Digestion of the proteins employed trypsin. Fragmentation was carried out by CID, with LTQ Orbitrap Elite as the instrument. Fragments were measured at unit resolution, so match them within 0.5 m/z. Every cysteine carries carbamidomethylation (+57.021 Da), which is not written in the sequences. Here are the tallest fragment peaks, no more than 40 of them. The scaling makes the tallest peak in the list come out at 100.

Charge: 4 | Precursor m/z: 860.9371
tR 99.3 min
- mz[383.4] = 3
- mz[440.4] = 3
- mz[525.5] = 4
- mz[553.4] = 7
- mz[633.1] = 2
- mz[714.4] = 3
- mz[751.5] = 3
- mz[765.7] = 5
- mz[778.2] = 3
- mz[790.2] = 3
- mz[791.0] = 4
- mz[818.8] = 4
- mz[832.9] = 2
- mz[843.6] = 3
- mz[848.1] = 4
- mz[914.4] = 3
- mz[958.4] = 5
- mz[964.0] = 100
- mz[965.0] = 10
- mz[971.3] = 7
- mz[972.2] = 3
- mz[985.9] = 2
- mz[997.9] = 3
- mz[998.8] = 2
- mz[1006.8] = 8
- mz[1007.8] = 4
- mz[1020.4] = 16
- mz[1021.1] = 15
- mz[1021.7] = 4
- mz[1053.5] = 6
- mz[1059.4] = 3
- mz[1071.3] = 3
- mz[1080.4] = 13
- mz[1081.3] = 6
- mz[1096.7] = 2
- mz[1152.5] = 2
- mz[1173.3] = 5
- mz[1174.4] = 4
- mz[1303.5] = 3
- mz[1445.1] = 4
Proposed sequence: LGIVKPWNSTWFANTK[+42.0106]EFADNLDSDFKVR (confidence 0.60) or LGIVK[+42.0106]PWNSTWFANTKEFADNLDSDFKVR (confidence 0.25) or another sequence or form (confidence 0.15)
Measured neutral mass: 3439.719 Da
Fragment matches (top candidate):
ion	m/z
y6+	751.5
y17++	1006.8
y18++	1080.4
y19++	1173.3
y25+++	1020.4
b4+	383.4
b10+	1096.7